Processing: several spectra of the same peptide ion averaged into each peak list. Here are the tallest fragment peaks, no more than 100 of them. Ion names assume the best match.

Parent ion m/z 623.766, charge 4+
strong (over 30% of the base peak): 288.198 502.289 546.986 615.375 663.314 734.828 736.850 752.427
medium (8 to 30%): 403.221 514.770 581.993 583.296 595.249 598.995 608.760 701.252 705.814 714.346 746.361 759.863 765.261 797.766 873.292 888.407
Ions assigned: y2+ +LR (288.198) | y3+ +D (403.221) | y4+ +V (502.289) | y5+ +L (615.375) | y6+ +H (752.427) | y8++ +EF (514.770) | y9++ +H (583.296) | y10++ +C[+57.0215] (663.314) | y11++ +F (736.850) | y18++++ (595.249) | b7+ (873.292)
Possible identities: {"NEHM[+15.9949]TEDM[+15.9949]FC[+57.0215]HEFHLVDLR": "confident, 99%"}
Modified residues: oxidation on M4, oxidation on M8 and carbamidomethylation on C10
Chemical formula: C105H154N30O35S3
Calculated mass: 2491.0355 Da
Intensity explained: 62%
Bond coverage: 11 of 18
Order not shown by the fragments: E2-D7, E12-F13, L18-R19

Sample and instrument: The sample was sourced from Zea mays. The technique used to fragment the peptides was CID.